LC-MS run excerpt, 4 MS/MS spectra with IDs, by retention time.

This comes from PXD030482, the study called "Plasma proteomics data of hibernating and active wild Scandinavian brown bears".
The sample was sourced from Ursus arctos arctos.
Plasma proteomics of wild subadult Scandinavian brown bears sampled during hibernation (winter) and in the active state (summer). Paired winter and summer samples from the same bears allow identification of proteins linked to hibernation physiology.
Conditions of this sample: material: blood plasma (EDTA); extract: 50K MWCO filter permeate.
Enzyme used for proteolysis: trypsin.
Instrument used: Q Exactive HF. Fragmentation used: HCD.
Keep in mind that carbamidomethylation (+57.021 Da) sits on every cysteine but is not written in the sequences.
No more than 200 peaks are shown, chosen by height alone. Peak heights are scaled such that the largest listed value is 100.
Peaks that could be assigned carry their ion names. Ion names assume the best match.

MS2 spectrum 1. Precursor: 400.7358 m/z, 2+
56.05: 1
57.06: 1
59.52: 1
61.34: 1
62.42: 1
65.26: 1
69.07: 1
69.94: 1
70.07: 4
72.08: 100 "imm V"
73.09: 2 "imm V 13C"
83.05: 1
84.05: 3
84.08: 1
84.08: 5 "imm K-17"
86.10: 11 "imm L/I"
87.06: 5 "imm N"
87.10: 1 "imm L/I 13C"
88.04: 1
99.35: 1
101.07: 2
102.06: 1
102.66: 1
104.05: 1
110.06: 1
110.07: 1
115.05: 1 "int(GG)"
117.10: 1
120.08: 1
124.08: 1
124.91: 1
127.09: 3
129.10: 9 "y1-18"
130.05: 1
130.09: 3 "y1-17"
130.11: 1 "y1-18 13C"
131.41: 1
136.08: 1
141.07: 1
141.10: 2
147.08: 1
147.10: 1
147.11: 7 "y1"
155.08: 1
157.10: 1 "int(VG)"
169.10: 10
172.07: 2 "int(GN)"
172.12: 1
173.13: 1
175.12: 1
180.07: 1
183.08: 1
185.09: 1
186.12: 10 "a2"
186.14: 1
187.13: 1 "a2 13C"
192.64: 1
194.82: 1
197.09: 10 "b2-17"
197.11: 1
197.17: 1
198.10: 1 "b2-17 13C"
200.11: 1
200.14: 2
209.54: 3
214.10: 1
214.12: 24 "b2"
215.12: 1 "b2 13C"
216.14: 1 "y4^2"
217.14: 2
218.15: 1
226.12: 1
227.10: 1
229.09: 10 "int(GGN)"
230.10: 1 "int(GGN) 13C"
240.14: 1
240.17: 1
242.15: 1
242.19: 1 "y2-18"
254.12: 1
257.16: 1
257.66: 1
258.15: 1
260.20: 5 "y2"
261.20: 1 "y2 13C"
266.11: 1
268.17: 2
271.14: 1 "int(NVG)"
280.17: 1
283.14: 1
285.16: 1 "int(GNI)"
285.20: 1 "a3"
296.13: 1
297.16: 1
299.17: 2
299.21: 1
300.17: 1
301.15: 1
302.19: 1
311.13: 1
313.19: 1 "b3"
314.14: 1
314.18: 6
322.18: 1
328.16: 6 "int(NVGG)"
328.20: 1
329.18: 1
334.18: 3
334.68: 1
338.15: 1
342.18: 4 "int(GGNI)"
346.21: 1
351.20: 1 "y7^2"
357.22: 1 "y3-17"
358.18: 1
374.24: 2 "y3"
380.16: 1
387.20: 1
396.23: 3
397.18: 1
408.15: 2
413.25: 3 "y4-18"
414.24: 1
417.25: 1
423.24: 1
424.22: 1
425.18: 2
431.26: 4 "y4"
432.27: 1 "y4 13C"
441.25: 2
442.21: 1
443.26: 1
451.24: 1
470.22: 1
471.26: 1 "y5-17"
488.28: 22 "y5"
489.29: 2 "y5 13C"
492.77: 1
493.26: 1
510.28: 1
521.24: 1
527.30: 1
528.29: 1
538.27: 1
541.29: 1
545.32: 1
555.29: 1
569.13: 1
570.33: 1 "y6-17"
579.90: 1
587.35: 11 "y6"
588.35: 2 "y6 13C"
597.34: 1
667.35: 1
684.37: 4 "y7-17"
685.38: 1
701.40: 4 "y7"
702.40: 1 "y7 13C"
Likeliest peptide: VNVGGNIK - 99%
Chemical formula: C34H61N11O11 | Backbone bonds with an ion: 7 of 7

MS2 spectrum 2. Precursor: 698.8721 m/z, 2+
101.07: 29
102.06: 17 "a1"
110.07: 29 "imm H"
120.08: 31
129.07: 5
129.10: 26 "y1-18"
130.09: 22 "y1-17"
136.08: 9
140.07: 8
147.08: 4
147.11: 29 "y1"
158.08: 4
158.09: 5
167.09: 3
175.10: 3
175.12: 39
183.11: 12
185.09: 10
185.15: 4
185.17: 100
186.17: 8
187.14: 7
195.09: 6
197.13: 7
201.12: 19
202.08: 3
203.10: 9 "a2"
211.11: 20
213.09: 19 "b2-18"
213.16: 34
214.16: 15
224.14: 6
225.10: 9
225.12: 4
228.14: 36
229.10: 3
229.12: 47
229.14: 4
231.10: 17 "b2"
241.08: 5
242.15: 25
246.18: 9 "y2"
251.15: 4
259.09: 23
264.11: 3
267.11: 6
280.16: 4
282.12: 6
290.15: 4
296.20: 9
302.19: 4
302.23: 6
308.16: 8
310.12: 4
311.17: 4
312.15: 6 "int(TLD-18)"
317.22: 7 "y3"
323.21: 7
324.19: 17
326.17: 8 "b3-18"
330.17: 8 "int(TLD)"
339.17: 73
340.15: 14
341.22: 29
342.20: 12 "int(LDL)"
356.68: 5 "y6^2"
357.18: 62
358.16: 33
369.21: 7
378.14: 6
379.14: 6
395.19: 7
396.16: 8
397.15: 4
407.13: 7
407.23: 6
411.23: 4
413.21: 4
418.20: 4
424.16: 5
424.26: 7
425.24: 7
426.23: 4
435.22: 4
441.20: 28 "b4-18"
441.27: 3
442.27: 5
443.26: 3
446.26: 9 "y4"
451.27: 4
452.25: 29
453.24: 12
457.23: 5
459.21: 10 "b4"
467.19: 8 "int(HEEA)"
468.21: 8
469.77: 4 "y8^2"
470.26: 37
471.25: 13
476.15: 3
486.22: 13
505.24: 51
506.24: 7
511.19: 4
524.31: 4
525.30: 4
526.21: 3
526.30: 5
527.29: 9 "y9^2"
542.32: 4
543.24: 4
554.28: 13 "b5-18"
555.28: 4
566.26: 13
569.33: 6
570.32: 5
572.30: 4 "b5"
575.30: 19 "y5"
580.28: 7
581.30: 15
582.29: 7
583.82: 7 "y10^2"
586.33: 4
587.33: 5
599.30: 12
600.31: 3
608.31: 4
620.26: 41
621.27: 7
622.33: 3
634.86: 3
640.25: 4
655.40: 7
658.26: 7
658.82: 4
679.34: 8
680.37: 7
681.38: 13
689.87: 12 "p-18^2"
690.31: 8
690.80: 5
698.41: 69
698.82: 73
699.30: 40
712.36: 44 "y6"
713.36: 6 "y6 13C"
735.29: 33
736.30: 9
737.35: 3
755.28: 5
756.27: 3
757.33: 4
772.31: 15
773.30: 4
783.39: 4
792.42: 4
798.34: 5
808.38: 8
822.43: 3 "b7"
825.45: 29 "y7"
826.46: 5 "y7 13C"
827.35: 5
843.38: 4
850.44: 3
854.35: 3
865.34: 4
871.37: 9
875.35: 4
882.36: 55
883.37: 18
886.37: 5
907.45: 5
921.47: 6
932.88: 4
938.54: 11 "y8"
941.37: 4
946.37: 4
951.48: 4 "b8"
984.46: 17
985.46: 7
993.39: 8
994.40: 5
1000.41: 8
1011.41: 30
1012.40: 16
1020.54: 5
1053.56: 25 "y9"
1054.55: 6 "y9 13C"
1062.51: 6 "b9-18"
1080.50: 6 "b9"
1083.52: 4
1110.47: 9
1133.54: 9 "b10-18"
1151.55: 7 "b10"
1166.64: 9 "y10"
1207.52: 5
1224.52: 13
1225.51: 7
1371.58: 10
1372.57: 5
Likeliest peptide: ETLDLLHEEAVK - 99%
Chemical formula: C61H101N15O22 | Backbone bonds with an ion: 10 of 11

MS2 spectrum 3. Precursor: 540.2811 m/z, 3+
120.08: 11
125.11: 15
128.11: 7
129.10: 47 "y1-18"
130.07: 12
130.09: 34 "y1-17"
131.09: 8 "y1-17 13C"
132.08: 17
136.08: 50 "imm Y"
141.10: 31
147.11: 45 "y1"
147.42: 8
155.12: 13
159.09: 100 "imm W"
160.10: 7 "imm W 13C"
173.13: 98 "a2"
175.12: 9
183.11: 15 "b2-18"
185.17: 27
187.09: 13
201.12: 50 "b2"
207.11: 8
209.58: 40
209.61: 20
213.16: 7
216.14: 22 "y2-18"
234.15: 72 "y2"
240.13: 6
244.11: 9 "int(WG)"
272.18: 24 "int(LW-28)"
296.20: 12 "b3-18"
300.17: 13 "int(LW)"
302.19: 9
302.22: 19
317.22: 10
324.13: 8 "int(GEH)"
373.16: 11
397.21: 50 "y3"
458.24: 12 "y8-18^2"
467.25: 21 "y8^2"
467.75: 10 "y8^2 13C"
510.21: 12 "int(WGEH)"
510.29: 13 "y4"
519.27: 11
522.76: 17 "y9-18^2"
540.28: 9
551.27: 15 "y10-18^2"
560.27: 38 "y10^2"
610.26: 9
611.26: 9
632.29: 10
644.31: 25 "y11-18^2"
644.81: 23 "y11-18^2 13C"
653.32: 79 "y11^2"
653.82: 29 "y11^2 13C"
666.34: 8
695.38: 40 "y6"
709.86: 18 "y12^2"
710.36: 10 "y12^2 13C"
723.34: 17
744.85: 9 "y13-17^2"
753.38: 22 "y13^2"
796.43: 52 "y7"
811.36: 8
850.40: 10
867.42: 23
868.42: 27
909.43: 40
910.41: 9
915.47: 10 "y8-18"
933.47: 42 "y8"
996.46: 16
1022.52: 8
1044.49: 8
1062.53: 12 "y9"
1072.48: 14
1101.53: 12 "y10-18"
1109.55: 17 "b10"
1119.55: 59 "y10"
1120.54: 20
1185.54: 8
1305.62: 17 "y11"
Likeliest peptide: LSLWGEHTGQLYSK - 99%
Chemical formula: C74H111N19O22 | Backbone bonds with an ion: 12 of 13

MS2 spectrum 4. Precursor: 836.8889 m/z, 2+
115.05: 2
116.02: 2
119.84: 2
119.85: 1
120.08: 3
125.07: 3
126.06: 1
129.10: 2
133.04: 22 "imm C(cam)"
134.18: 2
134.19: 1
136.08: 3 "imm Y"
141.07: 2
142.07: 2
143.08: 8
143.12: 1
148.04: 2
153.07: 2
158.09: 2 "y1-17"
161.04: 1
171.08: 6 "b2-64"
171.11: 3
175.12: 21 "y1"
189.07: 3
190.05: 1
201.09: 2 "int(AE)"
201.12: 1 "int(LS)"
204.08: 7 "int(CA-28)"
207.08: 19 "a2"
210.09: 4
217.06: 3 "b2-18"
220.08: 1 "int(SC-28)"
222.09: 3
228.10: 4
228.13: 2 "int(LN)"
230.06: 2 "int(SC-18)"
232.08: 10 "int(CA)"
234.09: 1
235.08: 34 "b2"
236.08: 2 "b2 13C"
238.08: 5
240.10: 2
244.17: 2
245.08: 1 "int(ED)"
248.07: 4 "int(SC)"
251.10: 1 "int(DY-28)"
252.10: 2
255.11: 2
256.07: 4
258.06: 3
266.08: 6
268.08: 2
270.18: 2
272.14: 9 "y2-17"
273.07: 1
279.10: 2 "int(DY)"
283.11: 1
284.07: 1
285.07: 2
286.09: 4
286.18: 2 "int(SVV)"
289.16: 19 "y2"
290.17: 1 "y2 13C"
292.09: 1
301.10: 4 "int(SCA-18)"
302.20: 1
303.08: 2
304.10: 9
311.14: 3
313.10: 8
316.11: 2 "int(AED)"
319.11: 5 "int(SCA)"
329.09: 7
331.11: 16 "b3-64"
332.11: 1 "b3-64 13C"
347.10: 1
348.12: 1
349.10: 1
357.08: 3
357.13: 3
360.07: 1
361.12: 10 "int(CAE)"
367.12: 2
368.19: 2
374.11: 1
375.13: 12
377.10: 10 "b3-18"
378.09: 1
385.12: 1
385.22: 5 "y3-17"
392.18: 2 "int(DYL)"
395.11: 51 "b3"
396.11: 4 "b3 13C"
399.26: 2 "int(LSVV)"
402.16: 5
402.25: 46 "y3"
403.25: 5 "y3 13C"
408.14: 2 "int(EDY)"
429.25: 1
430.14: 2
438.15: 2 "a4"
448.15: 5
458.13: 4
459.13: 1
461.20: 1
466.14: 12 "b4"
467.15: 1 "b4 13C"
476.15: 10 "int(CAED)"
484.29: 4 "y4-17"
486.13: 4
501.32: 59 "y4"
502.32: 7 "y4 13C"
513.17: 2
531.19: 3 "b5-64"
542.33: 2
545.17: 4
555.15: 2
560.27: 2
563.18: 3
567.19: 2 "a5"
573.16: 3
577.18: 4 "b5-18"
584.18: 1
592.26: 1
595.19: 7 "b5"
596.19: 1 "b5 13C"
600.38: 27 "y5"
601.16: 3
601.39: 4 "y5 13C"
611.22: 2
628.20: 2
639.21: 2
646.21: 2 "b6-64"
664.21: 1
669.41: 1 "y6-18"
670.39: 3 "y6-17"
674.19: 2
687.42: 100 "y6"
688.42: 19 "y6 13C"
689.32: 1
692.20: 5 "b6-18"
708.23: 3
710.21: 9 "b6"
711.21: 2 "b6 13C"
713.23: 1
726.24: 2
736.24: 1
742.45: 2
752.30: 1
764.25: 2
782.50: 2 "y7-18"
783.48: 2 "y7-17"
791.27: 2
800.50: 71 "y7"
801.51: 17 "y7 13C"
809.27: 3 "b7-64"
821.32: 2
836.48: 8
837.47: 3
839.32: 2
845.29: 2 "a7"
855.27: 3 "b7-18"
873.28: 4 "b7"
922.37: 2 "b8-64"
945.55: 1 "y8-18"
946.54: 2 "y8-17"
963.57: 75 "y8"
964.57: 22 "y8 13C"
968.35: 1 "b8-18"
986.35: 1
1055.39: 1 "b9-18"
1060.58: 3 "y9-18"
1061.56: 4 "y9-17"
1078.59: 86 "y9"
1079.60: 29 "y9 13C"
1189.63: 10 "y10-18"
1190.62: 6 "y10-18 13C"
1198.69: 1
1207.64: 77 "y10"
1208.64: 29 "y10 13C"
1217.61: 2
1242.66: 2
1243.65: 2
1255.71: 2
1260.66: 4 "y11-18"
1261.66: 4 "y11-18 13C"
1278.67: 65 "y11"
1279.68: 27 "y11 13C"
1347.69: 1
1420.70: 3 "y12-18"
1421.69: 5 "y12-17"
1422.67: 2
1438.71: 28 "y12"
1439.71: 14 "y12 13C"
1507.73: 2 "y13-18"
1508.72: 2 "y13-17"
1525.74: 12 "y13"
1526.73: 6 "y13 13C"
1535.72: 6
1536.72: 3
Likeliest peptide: M(ox)SCAEDYLSVVLNR - 99%
Chemical formula: C69H113N19O25S2 | Backbone bonds with an ion: 13 of 13